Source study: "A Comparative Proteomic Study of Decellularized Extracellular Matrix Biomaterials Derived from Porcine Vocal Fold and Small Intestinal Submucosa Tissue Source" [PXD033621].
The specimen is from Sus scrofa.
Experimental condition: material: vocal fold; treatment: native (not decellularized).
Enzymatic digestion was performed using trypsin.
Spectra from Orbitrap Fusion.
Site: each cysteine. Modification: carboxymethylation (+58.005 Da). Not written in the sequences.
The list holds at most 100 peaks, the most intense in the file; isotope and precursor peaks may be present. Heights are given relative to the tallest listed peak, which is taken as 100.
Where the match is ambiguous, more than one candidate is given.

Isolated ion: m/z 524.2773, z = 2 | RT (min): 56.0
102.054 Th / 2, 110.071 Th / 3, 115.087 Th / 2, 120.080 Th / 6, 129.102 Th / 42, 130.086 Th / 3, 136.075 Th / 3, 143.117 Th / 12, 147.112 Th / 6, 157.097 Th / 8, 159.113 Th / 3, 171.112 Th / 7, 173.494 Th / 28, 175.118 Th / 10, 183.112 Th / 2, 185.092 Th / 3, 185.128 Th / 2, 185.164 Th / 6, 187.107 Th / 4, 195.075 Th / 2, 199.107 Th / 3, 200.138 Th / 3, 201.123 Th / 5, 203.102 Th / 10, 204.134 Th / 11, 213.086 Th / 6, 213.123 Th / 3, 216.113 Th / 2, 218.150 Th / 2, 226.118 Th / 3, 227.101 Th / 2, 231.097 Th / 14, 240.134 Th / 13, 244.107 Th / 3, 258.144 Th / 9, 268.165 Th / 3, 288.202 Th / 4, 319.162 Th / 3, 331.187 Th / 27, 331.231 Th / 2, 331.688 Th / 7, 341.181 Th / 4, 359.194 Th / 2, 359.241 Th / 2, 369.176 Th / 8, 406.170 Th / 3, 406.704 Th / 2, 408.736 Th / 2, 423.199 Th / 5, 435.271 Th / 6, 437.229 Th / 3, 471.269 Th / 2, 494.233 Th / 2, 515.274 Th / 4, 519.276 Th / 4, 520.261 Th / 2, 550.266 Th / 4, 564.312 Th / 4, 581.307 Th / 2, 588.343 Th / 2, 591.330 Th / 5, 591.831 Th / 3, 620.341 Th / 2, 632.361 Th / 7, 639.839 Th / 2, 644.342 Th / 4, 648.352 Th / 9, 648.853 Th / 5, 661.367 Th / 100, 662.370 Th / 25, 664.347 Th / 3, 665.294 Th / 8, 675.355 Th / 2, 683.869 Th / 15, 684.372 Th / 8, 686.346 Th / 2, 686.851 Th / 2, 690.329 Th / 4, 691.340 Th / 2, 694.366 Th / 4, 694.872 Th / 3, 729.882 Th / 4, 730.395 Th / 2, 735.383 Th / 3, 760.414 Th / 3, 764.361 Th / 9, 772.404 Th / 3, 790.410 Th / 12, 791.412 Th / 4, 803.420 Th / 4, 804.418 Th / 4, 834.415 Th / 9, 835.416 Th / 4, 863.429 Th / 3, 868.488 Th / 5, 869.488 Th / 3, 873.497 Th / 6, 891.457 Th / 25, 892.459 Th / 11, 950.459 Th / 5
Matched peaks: 102.054 = immonium E, 120.080 = immonium F, 129.102 = a2+, 157.097 = b2+, 175.118 = y1+, 183.112 = VT-H2O internal, 199.107 = EP-CO internal, 201.123 = VT internal, 203.102 = TE-CO internal, 213.086 = TE-H2O internal, 227.101 = EP internal, 231.097 = TE internal, 240.134 = b3-H2O+, 258.144 = b3+, 288.202 = y2+, 331.187 = y5++, 331.688 = y5++ iso1, 369.176 = b4-H2O+, 435.271 = y3+, 437.229 = y7-H2O++, 515.274 = prec-H2O++, 564.312 = y4+, 644.342 = y5-NH3+, 661.367 = y5+, 662.370 = y5+ iso1, 772.404 = y6-H2O+, 790.410 = y6+, 791.412 = y6+ iso1, 891.457 = y7+, 892.459 = y7+ iso1
First choice: GVTEPEFLR - 99%
Elemental formula: C47H74N12O15; Theoretical neutral mass: 1046.5397 Da; Neutral mass: 1046.540 Da